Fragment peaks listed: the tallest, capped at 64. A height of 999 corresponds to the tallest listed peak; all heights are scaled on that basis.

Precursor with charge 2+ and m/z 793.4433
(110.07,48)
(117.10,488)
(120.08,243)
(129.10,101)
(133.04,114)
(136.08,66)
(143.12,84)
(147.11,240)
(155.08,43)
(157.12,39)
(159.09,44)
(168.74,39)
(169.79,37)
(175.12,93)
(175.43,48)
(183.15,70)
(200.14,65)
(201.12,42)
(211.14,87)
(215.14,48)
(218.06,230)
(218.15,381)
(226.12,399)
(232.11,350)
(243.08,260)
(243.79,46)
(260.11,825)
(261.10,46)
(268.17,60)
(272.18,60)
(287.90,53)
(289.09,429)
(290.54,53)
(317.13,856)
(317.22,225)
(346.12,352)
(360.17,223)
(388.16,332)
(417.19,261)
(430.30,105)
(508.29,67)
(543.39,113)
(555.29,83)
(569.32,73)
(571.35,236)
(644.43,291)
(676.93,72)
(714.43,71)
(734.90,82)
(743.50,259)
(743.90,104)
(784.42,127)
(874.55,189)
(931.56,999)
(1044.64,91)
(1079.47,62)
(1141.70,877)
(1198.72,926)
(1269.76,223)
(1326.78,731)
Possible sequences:
#1 VC[Carbamidomethyl]GAGPIGMVTLLVAK, probability 99%
Modified residues: carbamidomethylation on C2 | Precursor mass error: -0.7 ppm | Protein match: Sorbitol dehydrogenase (SORD, Q00796)
Matched peaks:
147.11 y1
218.15 y2
317.22 y3
430.30 y4
543.39 y5
644.43 y6
743.50 y7
874.55 y8
931.56 y9
1044.64 y10
1141.70 y11
571.35 y11(2+)
1198.72 y12
1269.76 y13
1326.78 y14
743.90 y15(2+)
260.11 b2
317.13 b3
388.16 b4
129.10 y1-H2O
200.14 y2-H2O
201.12 y2-NH3
734.90 y15-H2O(2+)
232.11 a2
360.17 a4
155.08 int. GP
183.15 int. PI-CO
211.14 int. PI
215.14 int. TL
218.06 int. C[Carbamidomethyl]G
226.12 int. AGP
268.17 int. GPI
289.09 int. C[Carbamidomethyl]GA
346.12 int. C[Carbamidomethyl]GAG
133.04 Imm-C(cam)

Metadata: Sample: Homo sapiens. Sample details: run type: fraction series; strain: Hep3B; material: cells; health: hepatocellular carcinoma; method: Q Exactive, data-dependent LC-MS/MS; fraction: fraction 21. Fragmentation = HCD.